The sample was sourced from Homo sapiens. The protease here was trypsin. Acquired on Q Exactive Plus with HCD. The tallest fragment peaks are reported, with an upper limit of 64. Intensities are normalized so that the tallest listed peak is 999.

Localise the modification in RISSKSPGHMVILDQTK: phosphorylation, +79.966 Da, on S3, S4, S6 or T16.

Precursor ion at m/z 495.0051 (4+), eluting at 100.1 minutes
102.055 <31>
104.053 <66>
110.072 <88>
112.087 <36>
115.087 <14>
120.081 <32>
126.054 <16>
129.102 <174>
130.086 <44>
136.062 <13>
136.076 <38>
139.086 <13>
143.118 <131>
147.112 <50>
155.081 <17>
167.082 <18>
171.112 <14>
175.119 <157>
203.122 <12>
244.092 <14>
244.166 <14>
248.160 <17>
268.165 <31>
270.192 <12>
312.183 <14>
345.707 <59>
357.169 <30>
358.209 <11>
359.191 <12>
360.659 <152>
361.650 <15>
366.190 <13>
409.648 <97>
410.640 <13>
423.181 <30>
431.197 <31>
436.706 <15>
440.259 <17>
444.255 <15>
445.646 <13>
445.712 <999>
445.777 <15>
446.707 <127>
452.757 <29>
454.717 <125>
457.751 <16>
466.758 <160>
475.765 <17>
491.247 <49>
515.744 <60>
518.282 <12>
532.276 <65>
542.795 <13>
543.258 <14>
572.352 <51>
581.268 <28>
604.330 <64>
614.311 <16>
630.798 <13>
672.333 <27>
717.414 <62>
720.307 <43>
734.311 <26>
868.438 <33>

Assigned site S6: RISSKS[Phospho]PGHMVILDQTK. There is a fit between b4 at 444.255 and b5 at 572.352 and S6, and none between b4 at 444.255 and b5 at 572.352 and S4. Evidence: b4 at 444.255 and b5 at 572.352. Fits S6. Does not fit S3. A fit to b9 2+ at 515.744, y5 at 604.330 and y6 at 717.414 is obtained with S6 and not with T16.

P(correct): 99%
Assigned peaks:
147.112 y1
248.160 y2
491.247 y4
604.330 y5
717.414 y6
542.795 y9 2+
270.192 b2
444.255 b4
572.352 b5
515.744 b9 2+
581.268 b10 2+
630.798 b11 2+
129.102 y1-H2O
130.086 y1-NH3
358.209 y3-H2O
359.191 y3-NH3
466.758 b9-H3PO4 2+
532.276 b10-H3PO4 2+
423.181 int(PGHM)
104.053 imm. M
110.072 imm. H
112.087 imm. R-NH3